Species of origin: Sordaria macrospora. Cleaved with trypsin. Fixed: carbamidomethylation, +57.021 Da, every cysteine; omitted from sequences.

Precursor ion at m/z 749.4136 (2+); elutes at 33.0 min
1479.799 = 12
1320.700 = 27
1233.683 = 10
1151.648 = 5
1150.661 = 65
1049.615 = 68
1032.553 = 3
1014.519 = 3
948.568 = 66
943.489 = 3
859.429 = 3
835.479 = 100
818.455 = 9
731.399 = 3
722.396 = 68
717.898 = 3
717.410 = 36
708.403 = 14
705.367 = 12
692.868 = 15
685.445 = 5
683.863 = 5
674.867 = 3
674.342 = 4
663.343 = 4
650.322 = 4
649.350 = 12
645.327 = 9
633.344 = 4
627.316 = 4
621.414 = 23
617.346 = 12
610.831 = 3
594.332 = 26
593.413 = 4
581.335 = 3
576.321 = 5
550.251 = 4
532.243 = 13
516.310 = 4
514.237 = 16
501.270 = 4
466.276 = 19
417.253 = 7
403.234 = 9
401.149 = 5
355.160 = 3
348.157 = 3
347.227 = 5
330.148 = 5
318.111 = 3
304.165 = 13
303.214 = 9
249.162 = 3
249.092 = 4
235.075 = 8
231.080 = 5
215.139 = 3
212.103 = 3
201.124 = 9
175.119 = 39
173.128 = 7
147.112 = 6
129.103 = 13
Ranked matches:
1) LSM[Oxidation]TTLLQQYKR, 90%
Mods: oxidation on M3
Chemical formula: C65H112N18O20S
Precursor mass error: +7.0 ppm
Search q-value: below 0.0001
From protein: Uncharacterized protein (SMACR_01474, A0A8S8ZUC3)
Species: Sordaria macrospora
Measured neutral mass: 1496.813 Da
Peak labels: 175.119 = y1+; 303.214 = y2+; 466.276 = y3+; 594.332 = y4+; 722.396 = y5+; 835.479 = y6+; 948.568 = y7+; 1049.615 = y8+; 1150.661 = y9+; 649.350 = y10++; 692.868 = y11++; 201.124 = b2+; 348.157 = b3+; 550.251 = b5+; 663.343 = b6+; 1032.553 = b9+; 705.367 = y5-NH3+; 818.455 = y6-NH3+; 516.310 = y8-H2O++; 683.863 = y11-H2O++; 330.148 = b3-H2O+; 532.243 = b5-H2O+; 645.327 = b6-H2O+; 1014.519 = b9-H2O+; 173.128 = a2+; 717.410 = precursor-CH4SO++; 215.139 = int(TL); 231.080 = int(M[Oxidation]T-H2O); 235.075 = int(SM[Oxidation]); 249.092 = int(M[Oxidation]T)